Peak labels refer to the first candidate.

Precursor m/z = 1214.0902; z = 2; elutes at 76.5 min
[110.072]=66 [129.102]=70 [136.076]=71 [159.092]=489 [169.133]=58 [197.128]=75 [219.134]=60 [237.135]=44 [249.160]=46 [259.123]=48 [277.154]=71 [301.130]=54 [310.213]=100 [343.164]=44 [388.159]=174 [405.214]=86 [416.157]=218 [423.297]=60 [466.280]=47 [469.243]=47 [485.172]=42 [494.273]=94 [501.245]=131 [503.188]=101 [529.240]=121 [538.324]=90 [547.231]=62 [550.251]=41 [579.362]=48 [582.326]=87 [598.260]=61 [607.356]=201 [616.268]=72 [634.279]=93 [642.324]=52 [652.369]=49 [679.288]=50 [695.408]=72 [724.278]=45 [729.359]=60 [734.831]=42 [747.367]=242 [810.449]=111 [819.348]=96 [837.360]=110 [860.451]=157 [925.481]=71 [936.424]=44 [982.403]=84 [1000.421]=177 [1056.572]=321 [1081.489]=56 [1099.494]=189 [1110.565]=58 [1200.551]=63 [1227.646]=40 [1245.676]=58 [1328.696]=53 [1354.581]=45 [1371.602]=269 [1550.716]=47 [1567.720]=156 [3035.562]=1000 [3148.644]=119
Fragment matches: 219.134 (y2 +SL), 405.214 (y3 +W), 634.279 (y6 +DGG), 747.367 (y7 +I), 860.451 (y8 +I), 1056.572 (y10 +PV), 1227.646 (y12 +GN), 1328.696 (y13 +T), 277.154 (b2 +YL), 550.251 (b5 +ASD), 679.288 (b6 +E), 837.360 (b8 +SA), 1000.421 (b9 +Y), 1099.494 (b10 +V), 1200.551 (b11 +T), 1371.602 (b13 +GN), 1567.720 (b15 +PV), 501.245 (y5-H2O), 616.268 (y6-H2O), 729.359 (y7-H2O), 819.348 (b8-H2O), 982.403 (b9-H2O), 1081.489 (b10-H2O), 1354.581 (b13-NH3), 1550.716 (b15-NH3), 249.160 (a2), 169.133 (internal PV-CO), 197.128 (internal PV), 301.130 (internal GGW), 310.213 (internal PVI), 343.164 (internal IDGG), 388.159 (internal GGWS), 416.157 (internal DGGW), 423.297 (internal PVII), 538.324 (internal PVIID), 136.076 (immonium Y), 159.092 (immonium W)
Proposed sequence: YLASDESAYVTGNPVIIDGGWSL (confidence 99%)
Monoisotopic mass: 2426.1642 Da | Cleavages seen: 13 of 22 | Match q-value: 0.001 | From protein: Dehydrogenase/reductase SDR family member 6 (BDH2, Q9BUT1) | Organism: Homo sapiens | Neutral mass: 2426.166 Da

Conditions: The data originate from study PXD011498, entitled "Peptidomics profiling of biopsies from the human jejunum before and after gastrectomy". The specimen is from Homo sapiens. The study asks whether the peptide hormone content of the human jejunum changes after total gastrectomy, which could explain the raised plasma GLP-1 and PYY seen after surgery. Jejunal biopsies taken at surgery were compared with endoscopic biopsies from the same site after surgery, using intact-peptide LC-MS/MS. Recorded for this sample: material: jejunum biopsy tissue; extract: peptides, guanidine HCl homogenate, acetonitrile precipitation, HLB solid phase extraction, reduced and alkylated. Protease: none. These spectra were measured on Q Exactive.